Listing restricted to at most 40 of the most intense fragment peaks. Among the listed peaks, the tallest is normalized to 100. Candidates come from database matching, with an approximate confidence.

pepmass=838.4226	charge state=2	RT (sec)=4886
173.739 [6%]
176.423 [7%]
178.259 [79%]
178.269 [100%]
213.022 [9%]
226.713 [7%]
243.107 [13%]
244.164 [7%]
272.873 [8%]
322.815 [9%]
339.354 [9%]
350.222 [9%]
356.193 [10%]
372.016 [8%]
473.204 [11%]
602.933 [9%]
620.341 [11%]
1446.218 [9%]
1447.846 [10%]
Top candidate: QQVARSEEQNYVPK
Chance of being right: 0.60
Neutral mass: 1674.831 Da
Peaks accounted for: y(2) (244.164), b(3) (356.193), y(5) (620.341)

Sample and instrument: Baboons were injected in the striatum with small or large alpha-synuclein proteopathic seeds purified from Parkinson's disease brains to study prion-like spreading in primates. Proteomics of the putamen (local) and entorhinal cortex (distant) was performed to assess temporal and spatial responses to seed injection. Sample details: organism: Papio (baboon). Protein digestion was performed with trypsin. Instrument and fragmentation method: Orbitrap Fusion Lumos, HCD.